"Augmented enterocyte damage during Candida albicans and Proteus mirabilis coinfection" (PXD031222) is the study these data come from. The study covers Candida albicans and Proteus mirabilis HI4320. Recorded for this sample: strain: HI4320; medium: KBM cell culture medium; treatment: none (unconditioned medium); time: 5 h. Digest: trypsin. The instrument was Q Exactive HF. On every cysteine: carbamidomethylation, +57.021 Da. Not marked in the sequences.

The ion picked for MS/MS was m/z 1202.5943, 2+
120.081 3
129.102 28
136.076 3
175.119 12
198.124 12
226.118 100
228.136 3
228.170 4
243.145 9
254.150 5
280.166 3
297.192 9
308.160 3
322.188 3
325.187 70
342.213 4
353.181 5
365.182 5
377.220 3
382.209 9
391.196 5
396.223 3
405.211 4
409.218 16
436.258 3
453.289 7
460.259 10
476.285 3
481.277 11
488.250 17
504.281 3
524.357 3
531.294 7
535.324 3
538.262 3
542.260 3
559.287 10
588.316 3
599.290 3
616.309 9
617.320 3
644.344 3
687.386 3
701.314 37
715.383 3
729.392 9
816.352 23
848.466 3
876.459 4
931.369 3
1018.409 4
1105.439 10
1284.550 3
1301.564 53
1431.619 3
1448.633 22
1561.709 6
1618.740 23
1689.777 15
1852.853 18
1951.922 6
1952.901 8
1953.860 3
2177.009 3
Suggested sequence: VKPQVYAGLFPVSSDDYESFR, probability 0.99
PTMs: none
Precursor error: -0.3 ppm
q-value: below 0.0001
Protein match: Elongation factor 4 (lepA, B4F049)
Location: 291-311
Order taken from the database: V1-K2, P3-Q4, P11-V12, D16-Y17
Interpreted peaks:
ion	m/z
y1+	175.119
y2+	322.188
y3+	409.218
y4+	538.262
y6+	816.352
y7+	931.369
y8+	1018.409
y9+	1105.439
y11+	1301.564
y12+	1448.633
y13+	1561.709
y14+	1618.740
y15+	1689.777
y16+	1852.853
y17+	1951.922
y19+	2177.009
b2+	228.170
y11-NH3+	1284.550
y12-NH3+	1431.619
b4-NH3+	436.258
b5-NH3+	535.324
internal PQ-CO	198.124
internal PQ	226.118
internal QV	228.136
internal PQV	325.187
internal QVY	391.196
internal YAGL	405.211
internal PQVY	488.250
internal PQVYA	559.287
internal PQVYAG	616.309
imm F	120.081
imm Y	136.076